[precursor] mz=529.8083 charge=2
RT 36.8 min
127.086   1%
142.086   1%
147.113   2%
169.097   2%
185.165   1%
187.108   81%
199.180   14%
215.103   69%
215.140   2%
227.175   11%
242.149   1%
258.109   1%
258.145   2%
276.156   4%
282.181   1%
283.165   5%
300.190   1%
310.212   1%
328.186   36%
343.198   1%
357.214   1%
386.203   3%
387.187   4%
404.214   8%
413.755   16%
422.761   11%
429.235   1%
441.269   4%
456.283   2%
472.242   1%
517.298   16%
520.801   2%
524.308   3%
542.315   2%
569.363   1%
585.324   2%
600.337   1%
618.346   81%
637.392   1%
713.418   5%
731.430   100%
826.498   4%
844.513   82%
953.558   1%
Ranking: {"DVILTLQEK": "99%"}
Chemical formula: C47H83N11O16 | Neutral mass: 1057.602 Da | Order not shown by the fragments: D1-V2
Fragment ions:
y1	147.113
y2	276.156
y3	404.214
y4	517.298
y5	618.346
y6	731.430
y7	844.513
y7(2+)	422.761
b2	215.103
b3	328.186
b4	441.269
b5	542.315
y2-H2O	258.145
y3-H2O	386.203
y3-NH3	387.187
y5-H2O	600.337
y6-H2O	713.418
y6-H2O(2+)	357.214
y7-H2O	826.498
y7-H2O(2+)	413.755
b5-H2O	524.308
b6-H2O	637.392
a2	187.108
a3	300.190
prec-H2O(2+)	520.801
internal IL-CO	199.180
internal LT	215.140
internal IL	227.175
internal LQ	242.149
internal QE	258.109
internal TLQ	343.198
internal LTLQ	456.283
internal TLQE	472.242

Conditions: Sample conditions: run type: standard. MS/MS fragmentation: HCD. These are synthetic peptides, not a digest.